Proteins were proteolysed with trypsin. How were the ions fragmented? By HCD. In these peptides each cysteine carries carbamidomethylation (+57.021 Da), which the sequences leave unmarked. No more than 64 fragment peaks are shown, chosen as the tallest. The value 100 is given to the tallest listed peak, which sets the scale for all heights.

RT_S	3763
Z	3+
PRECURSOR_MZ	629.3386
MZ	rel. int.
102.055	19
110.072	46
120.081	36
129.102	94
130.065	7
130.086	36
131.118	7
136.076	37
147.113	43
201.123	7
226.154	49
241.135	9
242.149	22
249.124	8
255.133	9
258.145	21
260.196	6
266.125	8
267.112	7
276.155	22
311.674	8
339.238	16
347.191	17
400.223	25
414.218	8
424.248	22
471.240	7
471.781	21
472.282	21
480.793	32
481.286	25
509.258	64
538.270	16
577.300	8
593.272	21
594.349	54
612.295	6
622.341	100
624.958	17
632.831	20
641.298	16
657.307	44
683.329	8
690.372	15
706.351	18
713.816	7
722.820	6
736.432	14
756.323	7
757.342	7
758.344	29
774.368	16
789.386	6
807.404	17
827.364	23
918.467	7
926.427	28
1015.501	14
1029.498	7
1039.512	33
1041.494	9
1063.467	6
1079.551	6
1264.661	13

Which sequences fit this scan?
SRQHIPKLVADYMAEK [firm, 99%]

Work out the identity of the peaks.
- 102.055: Imm-E
- 110.072: Imm-H
- 129.102: y1-H2O
- 130.086: y1-NH3
- 136.076: Imm-Y
- 147.113: y1
- 226.154: int. PK
- 255.133: b4²⁺
- 258.145: y2-H2O
- 266.125: int. QH
- 276.155: y2
- 311.674: b5²⁺
- 339.238: int. IPK
- 347.191: y3
- 424.248: b7²⁺
- 471.781: b8-H2O²⁺
- 472.282: b8-NH3²⁺
- 480.793: b8²⁺
- 509.258: b4
- 594.349: a5
- 622.341: b5
- 632.831: y11²⁺
- 641.298: y5
- 756.323: y6
- 827.364: y7
- 926.427: y8
- 1039.512: y9
- 1264.661: y11

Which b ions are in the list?
b4, b5, b7 and b8.

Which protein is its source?
Alcohol dehydrogenase 6 (ADH6, P28332), residues 325 to 340.